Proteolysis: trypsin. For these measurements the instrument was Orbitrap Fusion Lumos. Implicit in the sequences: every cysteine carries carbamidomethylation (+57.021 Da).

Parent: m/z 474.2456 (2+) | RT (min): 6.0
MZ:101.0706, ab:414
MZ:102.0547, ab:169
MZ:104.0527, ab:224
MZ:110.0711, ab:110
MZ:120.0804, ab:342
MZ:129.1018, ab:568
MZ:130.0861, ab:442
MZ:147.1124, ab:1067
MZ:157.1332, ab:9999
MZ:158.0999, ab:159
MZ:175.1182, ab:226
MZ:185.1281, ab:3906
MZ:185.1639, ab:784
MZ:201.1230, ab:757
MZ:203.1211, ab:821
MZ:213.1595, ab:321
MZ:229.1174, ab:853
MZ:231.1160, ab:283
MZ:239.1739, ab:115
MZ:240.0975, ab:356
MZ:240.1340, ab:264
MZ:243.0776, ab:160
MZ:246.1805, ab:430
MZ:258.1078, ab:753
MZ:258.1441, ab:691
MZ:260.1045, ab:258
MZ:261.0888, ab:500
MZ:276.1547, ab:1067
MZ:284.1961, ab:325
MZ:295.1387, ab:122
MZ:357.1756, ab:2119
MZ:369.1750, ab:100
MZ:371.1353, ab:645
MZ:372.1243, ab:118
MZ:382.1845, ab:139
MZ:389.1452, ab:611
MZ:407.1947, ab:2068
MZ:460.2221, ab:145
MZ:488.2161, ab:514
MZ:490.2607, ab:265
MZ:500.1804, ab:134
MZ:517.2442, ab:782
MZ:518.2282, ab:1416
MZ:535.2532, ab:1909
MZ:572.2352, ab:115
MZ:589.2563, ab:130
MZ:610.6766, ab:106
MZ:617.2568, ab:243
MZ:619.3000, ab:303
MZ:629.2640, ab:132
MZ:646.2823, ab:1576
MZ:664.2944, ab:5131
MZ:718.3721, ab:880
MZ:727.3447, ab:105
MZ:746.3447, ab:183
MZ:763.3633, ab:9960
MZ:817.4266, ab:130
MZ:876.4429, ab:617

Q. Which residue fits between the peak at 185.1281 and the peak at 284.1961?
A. The interval measures 99.0680 and matches valine (V), residue mass 99.0684.

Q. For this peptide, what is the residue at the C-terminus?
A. It is lysine (K).

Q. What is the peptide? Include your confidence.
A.
  ALVEQMEK: firm

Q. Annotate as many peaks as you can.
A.
mz,ion
147.11,y1
276.15,y2
407.19,y3
535.25,y4
664.29,y5
763.36,y6
382.18,y6++
876.44,y7
185.13,b2
284.20,b3
129.10,y1-H2O
130.09,y1-NH3
258.14,y2-H2O
517.24,y4-H2O
518.23,y4-NH3
646.28,y5-H2O
157.13,a2
185.16,int(LV-CO)
201.12,int(VE-CO)
213.16,int(LV)
229.12,int(VE)
240.10,int(EQ-H2O)
243.08,int(ME-H2O)
258.11,int(EQ)
260.10,int(QM)
261.09,int(ME)
357.18,int(VEQ)
371.14,int(EQM-H2O)
389.15,int(EQM)
488.22,int(VEQM)
101.07,immonium Q
102.05,immonium E
104.05,immonium M